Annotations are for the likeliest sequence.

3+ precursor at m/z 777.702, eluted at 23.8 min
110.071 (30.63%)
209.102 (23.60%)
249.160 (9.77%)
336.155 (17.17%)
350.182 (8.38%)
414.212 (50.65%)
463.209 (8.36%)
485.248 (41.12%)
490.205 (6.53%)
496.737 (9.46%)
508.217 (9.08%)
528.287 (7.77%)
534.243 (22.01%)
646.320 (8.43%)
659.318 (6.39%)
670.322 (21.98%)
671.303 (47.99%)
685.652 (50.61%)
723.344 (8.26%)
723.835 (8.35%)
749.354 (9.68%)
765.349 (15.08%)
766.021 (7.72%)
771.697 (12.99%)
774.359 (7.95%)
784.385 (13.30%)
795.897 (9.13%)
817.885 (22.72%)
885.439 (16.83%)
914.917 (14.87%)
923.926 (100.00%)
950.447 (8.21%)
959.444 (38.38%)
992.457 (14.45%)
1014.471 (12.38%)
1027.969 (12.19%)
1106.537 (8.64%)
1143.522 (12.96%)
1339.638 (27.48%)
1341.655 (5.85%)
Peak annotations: immonium H = 110.07, internal-HA = 209.10, a2 = 249.16, y5++ = 336.16, b3 = 414.21, y3 = 463.21, b4 = 485.25, b9++ = 496.74, internal-PDHGT = 508.22, y4 = 534.24, b12++ = 659.32, y11++ = 670.32, y5 = 671.30, y18+++ = 685.65, y19+++ = 723.34, b13++ = 723.84, y13++ = 749.35, b14-H2O++ = 765.35, p-H2O+++ = 771.70, b14++ = 774.36, y6 = 784.39, y14++ = 817.89, y7 = 885.44, y16-H2O++ = 914.92, y16++ = 923.93, y17-H2O++ = 950.45, y17++ = 959.44, b9 = 992.46, y8 = 1014.47, y18++ = 1027.97, y9 = 1143.52, y11 = 1339.64
Candidate: YLHAPDHGTPVEETLHAC[Carbamidomethyl]QR
Conf.: confident
Modifications: carbamidomethylation on C18
Calculated monoisotopic mass: 2330.0862 Da
Explained intensity: 92%
Protein: Aflatoxin B1 aldehyde reductase member 2 (AKR7A2, O43488)
Position in protein: 139-158
Species: Homo sapiens
Observed mass: 2330.084 Da
Residues whose order the peaks leave open: P5-D6, G8-T9, P10-V11, C18-R20

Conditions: The sample was taken from Homo sapiens. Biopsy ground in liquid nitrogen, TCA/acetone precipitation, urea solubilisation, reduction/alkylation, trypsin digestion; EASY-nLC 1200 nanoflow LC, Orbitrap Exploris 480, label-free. Recorded for this sample: material: colon biopsy tissue; clinical group: severe ulcerative colitis; treatment: none (no infliximab history). Proteolytic enzyme: trypsin. Fragmentation was carried out by HCD, with Orbitrap Exploris 480 as the instrument.